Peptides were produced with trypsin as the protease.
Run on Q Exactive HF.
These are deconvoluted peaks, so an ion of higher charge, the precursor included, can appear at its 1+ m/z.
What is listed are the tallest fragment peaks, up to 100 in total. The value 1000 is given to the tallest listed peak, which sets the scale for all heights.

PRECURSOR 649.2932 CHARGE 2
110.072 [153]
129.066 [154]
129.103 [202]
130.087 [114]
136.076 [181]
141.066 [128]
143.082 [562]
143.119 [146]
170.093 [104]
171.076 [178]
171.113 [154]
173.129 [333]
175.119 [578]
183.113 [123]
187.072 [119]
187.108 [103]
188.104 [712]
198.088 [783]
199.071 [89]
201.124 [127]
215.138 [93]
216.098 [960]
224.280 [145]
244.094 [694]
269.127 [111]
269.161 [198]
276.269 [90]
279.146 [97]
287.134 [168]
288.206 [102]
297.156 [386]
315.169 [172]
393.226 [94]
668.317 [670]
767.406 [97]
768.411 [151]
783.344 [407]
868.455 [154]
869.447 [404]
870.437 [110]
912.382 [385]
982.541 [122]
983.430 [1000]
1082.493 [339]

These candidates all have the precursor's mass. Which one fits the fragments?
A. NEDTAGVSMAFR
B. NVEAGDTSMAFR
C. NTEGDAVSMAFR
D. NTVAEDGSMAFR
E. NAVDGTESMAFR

D; NTVAEDGSMAFR.

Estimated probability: 0.99
Matched peaks:
y1	175.119
y3	393.226
y6	668.317
y7	783.344
y8	912.382
y9	983.430
y10	1082.493
b2	216.098
b3	315.169
b2-H2O	198.088
b2-NH3	199.071
b3-H2O	297.156
a2	188.104
internal VA-CO	143.119
internal VA	171.113
internal TV-CO	173.129
internal TV-H2O	183.113
internal TV	201.124